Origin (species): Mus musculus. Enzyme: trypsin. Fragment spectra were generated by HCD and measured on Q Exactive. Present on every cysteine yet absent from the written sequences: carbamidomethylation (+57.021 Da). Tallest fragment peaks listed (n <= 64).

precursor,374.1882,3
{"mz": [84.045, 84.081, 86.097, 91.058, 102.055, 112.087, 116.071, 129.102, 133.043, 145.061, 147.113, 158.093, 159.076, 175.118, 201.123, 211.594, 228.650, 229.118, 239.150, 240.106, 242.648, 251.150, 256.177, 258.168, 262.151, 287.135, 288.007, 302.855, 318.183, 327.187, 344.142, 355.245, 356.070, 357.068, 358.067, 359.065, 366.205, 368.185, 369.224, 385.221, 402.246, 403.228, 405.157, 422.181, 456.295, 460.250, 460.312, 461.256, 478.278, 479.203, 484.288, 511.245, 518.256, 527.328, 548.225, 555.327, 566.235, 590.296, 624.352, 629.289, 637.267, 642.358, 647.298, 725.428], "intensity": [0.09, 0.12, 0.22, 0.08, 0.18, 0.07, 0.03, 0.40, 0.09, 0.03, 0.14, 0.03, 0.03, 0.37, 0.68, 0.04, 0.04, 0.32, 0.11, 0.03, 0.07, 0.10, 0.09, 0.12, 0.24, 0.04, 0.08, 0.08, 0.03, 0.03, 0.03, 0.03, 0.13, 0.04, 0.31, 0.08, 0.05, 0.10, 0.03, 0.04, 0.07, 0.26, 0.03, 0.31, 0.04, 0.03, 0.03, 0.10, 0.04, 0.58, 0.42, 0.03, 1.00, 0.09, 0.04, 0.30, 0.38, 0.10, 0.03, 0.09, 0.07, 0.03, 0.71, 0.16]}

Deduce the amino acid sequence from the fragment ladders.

Taking the precursor at m/z 374.1882 with its charge of 3+, we get a neutral mass of 1119.543 Da.

y series, read from the C-terminus, starting from water plus a proton (19.018):
y1 175.118: +156.100 = R
y2 262.151: +87.033 = S
y3 422.181: +160.030 = C(+57.02)
y4 479.203: +57.022 = G
y5 566.235: +87.032 = S
y6 637.267: +71.032 = A
What remains between the final y ion and the whole peptide (MH+)? 483.28 = residues not identified by this step

The b ions, taken from the N-terminus, build up from a proton (1.007):
b2 256.177: +255.170 = possibly R + V (order not shown)
b3 355.245: +99.068 = V
b4 484.288: +129.043 = E
b5 555.327: +71.039 = A
b6 642.358: +87.031 = S

Result: <255.170>VEASGCSR, incomplete where a mass is shown.

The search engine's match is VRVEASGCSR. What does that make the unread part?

- VR: calculated 255.170, observed 255.170
Peptide mass: 1119.545 Da (calculated).

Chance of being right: 0.99
Fragment matches: immonium E-H2O = 84.045, immonium E = 102.055, immonium R-NH3 = 112.087, immonium C(cam) = 133.043, y1-NH3 = 158.093, y1 = 175.118, y3^2+ = 211.594, b2-NH3 = 239.150, y4^2+ = 240.106, b4^2+ = 242.648, b2 = 256.177, y2 = 262.151, b3 = 355.245, prec-H2O^3+ = 368.185, RVE internal = 385.221, y3-NH3 = 405.157, y3 = 422.181, a4 = 456.295, y4 = 479.203, b4 = 484.288, y9^2+ = 511.245, a5 = 527.328, y5-H2O = 548.225, b5 = 555.327, y5 = 566.235, b6-H2O = 624.352, y6 = 637.267, b6 = 642.358